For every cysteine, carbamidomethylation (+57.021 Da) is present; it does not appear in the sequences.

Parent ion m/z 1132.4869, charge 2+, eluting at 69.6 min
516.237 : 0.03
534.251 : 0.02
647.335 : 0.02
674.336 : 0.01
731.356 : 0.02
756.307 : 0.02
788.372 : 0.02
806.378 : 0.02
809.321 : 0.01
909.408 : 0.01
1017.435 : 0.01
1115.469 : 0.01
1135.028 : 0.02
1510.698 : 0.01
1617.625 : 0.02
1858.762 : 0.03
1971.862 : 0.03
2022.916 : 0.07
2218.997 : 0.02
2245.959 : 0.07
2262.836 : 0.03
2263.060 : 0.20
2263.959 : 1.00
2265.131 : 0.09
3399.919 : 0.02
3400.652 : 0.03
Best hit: EYLGAICTCTCFGGQQGWR, 0.90
Modifications: only the fixed ones
Calculated mass: 2262.9609 Da
Error: -0.7 ppm
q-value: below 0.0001
Stretches of unproven order: E1-Y2, G4-A5, C7-F12, Q15-R19
Annotated peaks: 516.24 is b5-H2O, 534.25 is b5, 647.34 is b6, 674.34 is y5, 731.36 is y6, 788.37 is y7, 809.32 is y13^2, 1617.63 is y13, 1858.76 is y16, 1971.86 is y17, 2263.96 is precursor

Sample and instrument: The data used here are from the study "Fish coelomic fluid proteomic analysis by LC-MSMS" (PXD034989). Proteolytic enzyme: trypsin. The instrument used was timsTOF Pro.